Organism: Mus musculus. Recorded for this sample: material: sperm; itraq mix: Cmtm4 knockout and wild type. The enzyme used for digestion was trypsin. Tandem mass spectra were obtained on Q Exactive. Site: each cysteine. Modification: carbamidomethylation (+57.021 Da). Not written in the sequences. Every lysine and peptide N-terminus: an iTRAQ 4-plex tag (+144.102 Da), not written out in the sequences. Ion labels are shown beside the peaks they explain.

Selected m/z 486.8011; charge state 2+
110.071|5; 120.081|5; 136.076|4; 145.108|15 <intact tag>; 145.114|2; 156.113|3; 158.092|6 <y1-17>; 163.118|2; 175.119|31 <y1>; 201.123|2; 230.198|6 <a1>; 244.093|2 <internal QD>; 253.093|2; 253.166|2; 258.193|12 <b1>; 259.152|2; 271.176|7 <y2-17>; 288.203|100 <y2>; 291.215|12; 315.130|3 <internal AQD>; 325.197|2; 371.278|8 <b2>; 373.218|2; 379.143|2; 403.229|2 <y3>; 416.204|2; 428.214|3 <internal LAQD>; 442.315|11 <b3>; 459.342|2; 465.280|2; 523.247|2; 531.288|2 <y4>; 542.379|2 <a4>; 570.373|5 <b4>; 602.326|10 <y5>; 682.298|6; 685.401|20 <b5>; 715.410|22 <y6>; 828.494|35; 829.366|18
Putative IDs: {"LLAQDIR": "confident"}
PTMs: only the fixed ones
Theoretical neutral mass: 971.5886 Da
Intensity explained: 70%
Protein: Epoxide hydrolase 1 (Ephx1, Q9D379)
Precursor neutral mass: 971.588 Da
Residues the ladder does not order: none